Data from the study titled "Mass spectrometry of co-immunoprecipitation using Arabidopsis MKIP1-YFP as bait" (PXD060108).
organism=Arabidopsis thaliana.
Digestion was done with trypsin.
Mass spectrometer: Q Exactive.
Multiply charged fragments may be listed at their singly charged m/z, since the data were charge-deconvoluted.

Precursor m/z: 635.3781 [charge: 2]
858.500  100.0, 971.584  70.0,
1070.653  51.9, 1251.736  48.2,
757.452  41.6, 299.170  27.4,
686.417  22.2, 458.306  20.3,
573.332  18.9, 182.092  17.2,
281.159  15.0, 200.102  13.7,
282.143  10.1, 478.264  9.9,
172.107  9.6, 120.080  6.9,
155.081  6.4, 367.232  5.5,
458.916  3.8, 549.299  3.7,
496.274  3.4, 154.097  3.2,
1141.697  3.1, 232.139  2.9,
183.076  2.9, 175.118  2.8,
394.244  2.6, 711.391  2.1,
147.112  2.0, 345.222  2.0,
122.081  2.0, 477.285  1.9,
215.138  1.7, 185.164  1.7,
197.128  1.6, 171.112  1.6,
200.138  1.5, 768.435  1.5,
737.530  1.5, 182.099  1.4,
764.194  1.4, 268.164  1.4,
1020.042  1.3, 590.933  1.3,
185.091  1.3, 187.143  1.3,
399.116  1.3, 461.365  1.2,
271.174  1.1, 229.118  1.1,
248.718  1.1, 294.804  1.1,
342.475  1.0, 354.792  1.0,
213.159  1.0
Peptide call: QAVITAIDLLGR
Confidence in the match: near certain
Modified residues: none
Calculated mass: 1268.7452 Da
Cleavages seen: 11 of 11
Observed mass: 1268.742 Da
What each peak is: 858.50 -> y8, 971.58 -> y9, 1070.65 -> y10, 757.45 -> y7, 299.17 -> b3, 686.42 -> y6, 458.31 -> y4, 573.33 -> y5, 182.09 -> b2-H2O, 281.16 -> b3-H2O, 200.10 -> b2, 282.14 -> b3-NH3, 172.11 -> a2, 496.27 -> b5-NH3, 1141.70 -> y11, 232.14 -> y2, 183.08 -> b2-NH3, 175.12 -> y1, 394.24 -> b4-H2O, 345.22 -> y3, 477.29 -> y9-H2O^2, 215.14 -> internal IT, 185.16 -> internal VI-CO, 197.13 -> internal IT-H2O, 171.11 -> internal AV, 187.14 -> internal IT-CO, 271.17 -> a3, 229.12 -> internal ID, 213.16 -> internal VI